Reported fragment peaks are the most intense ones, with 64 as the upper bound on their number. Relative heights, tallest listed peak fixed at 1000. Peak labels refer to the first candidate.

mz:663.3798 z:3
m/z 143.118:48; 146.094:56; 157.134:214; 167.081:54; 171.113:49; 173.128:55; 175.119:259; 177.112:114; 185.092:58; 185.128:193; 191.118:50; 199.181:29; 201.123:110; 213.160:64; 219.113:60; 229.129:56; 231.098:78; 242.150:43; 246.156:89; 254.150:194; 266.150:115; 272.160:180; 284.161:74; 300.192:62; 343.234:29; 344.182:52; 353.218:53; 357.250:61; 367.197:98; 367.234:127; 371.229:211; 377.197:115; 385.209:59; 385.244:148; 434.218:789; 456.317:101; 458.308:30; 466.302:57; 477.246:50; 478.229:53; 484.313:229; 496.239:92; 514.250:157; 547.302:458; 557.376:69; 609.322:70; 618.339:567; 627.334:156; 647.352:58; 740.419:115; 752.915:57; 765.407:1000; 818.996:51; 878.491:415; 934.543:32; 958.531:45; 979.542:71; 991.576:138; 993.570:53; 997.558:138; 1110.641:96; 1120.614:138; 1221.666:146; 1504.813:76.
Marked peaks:
| m/z | ion |
|---|---|
| 175.119 | y1 |
| 246.156 | y2 |
| 377.197 | y3 |
| 434.218 | y4 |
| 547.302 | y5 |
| 618.339 | y6 |
| 765.407 | y7 |
| 878.491 | y8 |
| 991.576 | y9 |
| 1120.614 | y10 |
| 1221.666 | y11 |
| 1504.813 | y14 |
| 752.915 | y14(2+) |
| 185.128 | b2 |
| 272.160 | b3 |
| 385.244 | b4 |
| 484.313 | b5 |
| 997.558 | b10 |
| 1110.641 | b11 |
| 229.129 | y2-NH3 |
| 254.150 | b3-H2O |
| 367.234 | b4-H2O |
| 466.302 | b5-H2O |
| 979.542 | b10-H2O |
| 157.134 | a2 |
| 357.250 | a4 |
| 456.317 | a5 |
| 143.118 | int(LG-CO) |
| 167.081 | int(PS-H2O) |
| 171.113 | int(LG) |
| 173.128 | int(SL-CO) |
| 185.092 | int(PS) |
| 191.118 | int(FA-CO) |
| 201.123 | int(SL) |
| 213.160 | int(LV) |
| 219.113 | int(FA) |
| 231.098 | int(TE) |
| 242.150 | int(ALG) |
| 266.150 | int(VPS-H2O) |
| 284.161 | int(VPS) |
| 300.192 | int(SLV) |
| 344.182 | int(TEL) |
| 371.229 | int(ASLV) |
| 385.209 | int(PSVT) |
| 514.250 | int(PSVTE) |
| 627.334 | int(PSVTEL) |
Interpretation: IASLVPSVTELLFALGMAR
How sure: confident
PTMs: none | Calculated mass: 1987.1176 Da | Precursor mass error: -0.0 ppm | Explained intensity: 87% | Neutral mass: 1987.118 Da

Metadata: The origin of the sample is Cupriavidus necator H16. The peptides result from digestion with trypsin. Instrument: Q Exactive HF, HCD.